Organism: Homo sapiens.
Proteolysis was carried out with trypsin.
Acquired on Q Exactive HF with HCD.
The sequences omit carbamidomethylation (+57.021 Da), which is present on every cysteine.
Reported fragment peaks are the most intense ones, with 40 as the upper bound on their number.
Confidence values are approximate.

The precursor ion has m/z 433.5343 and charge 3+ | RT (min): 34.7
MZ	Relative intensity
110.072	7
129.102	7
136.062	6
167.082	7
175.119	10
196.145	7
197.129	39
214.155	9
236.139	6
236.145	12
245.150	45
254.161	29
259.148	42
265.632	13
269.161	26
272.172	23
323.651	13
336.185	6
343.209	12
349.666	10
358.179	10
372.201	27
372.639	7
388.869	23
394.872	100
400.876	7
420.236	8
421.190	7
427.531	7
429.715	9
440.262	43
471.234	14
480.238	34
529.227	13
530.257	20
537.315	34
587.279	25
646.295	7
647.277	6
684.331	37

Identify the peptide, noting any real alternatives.
- RPPS(ph)PPGPEER - very high, 99%

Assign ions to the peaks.
* 175.119 = y1+
* 254.161 = b2+
* 259.148 = b5-H3PO4++
* 265.632 = y4++
* 336.185 = b7-H3PO4++
* 400.876 = precursor-H3PO4+++
* 420.236 = b4-H3PO4+
* 427.531 = precursor-H2O+++
* 530.257 = y4+
* 587.279 = y5+
* 684.331 = y6+

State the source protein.
Capping protein-inhibiting regulator of actin dynamics (CRACD, Q6ZU35), residues 1014 to 1024.

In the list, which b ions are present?
b2.

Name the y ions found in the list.
y1, y4, y5 and y6.

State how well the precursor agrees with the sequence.
That is an error of -0.4 ppm, since the calculated m/z is 433.5345.